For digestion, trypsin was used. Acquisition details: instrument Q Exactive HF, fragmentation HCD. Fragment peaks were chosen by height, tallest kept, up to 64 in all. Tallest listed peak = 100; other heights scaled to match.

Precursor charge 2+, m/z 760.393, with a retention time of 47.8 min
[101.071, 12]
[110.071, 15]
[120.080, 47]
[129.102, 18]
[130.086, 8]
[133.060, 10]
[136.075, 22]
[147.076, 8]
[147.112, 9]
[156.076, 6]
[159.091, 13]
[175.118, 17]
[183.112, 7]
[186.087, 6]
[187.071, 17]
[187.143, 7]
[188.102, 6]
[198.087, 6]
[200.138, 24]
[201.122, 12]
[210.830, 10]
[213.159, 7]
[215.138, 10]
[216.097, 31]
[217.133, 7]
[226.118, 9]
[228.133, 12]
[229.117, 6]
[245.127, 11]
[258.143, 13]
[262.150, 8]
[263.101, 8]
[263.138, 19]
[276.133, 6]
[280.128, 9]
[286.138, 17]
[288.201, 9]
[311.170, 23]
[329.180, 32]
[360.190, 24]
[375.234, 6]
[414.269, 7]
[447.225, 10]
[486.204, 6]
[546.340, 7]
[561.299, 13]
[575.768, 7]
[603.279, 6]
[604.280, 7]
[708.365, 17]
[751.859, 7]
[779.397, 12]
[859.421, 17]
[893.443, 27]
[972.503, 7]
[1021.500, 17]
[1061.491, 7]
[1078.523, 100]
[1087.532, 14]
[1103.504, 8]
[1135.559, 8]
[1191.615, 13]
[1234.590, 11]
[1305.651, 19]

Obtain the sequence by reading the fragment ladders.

Charge 2+ and m/z 760.393 put the neutral mass of the precursor at 1518.771 Da.

y series, read from the C-terminus, beginning at water plus a proton (19.018):
y1 175.118: +156.100 = R
y2 262.150: +87.032 = S
y3 375.234: +113.084 = L/I
y 561.299: +186.065 = perhaps W, or A + D, or E + G (order unknown)
y 708.365: +147.066 = F
y 779.397: +71.032 = A
y 893.443: +114.046 = N
y 1021.500: +128.057 = Q
y 1078.523: +57.023 = G
y 1191.615: +113.092 = L/I
y 1305.651: +114.036 = N
From the final y ion to the full peptide (MH+): 214.13 = perhaps L/I + T (order unknown)

Here is the b series, read from the N-terminus and starting from a proton (1.007):
b2 215.138: +214.131 = perhaps L/I + T (order unknown)
b3 329.180: +114.042 = N

The steps fix <214.131>NLGQNAF<186.065>LSR, where a mass stands for residues that they leave open. Any L could be I.

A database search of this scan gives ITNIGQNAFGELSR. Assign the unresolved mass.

The gap of 214.131 is IT, calculated 214.132.
The gap of 186.065 is GE, calculated 186.064.
Its calculated mass is 1518.779 Da, and the precursor gives 1518.771.

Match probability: 0.99
Assigned peaks: 101.071 [imm(Q)], 120.080 [imm(F)], 175.118 [y1], 183.112 [internal LS-H2O], 186.087 [internal GQ], 187.071 [internal GE], 187.143 [a2], 188.102 [internal TN-CO], 198.087 [internal TN-H2O], 200.138 [internal NI-CO], 201.122 [internal LS], 215.138 [b2], 216.097 [internal TN], 228.133 [internal NI], 245.127 [y2-NH3], 262.150 [y2], 276.133 [internal AFG], 311.170 [b3-H2O], 329.180 [b3], 375.234 [y3], 447.225 [y8++], 561.299 [y5], 708.365 [y6], 779.397 [y7], 893.443 [y8], 1021.500 [y9], 1061.491 [y10-NH3], 1078.523 [y10], 1191.615 [y11], 1305.651 [y12]